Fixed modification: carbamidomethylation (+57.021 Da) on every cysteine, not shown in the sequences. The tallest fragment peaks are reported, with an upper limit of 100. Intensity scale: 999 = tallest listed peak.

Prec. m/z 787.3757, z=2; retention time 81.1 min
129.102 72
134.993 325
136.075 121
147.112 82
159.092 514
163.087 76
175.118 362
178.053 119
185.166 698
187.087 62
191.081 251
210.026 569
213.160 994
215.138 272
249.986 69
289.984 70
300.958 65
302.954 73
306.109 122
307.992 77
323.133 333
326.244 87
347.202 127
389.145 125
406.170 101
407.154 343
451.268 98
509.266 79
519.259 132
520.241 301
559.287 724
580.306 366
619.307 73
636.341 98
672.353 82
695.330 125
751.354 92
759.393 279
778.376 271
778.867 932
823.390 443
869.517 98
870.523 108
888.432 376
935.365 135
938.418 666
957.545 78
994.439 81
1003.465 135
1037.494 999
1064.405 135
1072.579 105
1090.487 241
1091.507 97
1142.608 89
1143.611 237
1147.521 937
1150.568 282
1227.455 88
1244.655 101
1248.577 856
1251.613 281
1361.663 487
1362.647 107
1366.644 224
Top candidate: KGDTIVDQDEYIR, carrying a sodium ion in place of a proton (+21.982 Da) at an undetermined site
Confidence: 0.90
Neutral mass: 1572.737 Da
Fragment ions:
y1	175.12
y3	451.27
y4	580.31
y5	695.33
y6	823.39
y7	938.42
y8	1037.49
y9	1150.57
y10	1251.61
b3	323.13
b6	636.34
b7	751.35
b9	994.44
b3-NH3	306.11
b4-H2O	406.17
b4-NH3	407.15
b5-NH3	520.24
b6-NH3	619.31
precursor-H2O++	778.38
precursor-NH3++	778.87
immonium Y	136.08

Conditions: The sample was digested using trypsin. Tandem mass spectra were obtained on Q Exactive.